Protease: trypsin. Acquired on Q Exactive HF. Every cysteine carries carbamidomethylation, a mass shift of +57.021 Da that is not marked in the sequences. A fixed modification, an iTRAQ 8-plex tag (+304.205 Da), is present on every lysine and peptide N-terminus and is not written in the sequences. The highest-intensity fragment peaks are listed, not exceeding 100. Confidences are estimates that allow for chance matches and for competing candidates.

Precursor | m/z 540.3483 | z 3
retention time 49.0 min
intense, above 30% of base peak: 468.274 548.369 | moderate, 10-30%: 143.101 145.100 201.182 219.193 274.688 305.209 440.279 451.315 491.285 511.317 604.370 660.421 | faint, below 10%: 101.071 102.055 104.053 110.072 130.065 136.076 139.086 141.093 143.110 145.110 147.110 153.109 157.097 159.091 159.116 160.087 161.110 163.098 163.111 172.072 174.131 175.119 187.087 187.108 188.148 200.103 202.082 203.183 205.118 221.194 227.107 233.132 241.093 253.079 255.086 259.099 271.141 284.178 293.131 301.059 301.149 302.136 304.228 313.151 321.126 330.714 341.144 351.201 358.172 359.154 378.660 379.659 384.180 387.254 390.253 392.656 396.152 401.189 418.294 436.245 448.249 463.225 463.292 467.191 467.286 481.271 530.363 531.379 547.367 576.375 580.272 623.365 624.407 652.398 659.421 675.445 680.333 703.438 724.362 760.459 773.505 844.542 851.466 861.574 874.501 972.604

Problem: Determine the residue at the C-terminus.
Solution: Lysine, written K.

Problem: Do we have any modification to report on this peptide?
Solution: No, none to report.

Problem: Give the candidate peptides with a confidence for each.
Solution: LLEIAQVPK
Reliability: 0.99

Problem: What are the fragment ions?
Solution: immonium Q = 101.071; immonium E = 102.055; y2++ = 274.688; tag ion = 305.209; b1 = 418.294; y1 = 451.315; b2 = 531.379; y2 = 548.369; b3 = 660.421; b4 = 773.505; b5 = 844.542; b6 = 972.604

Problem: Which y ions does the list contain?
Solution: y1 and y2.

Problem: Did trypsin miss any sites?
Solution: No missed cleavages.

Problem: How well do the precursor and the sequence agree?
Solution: The deviation from the calculated m/z of 540.3499 is -3.0 ppm.

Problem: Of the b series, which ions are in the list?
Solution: b1, b2, b3, b4, b5 and b6.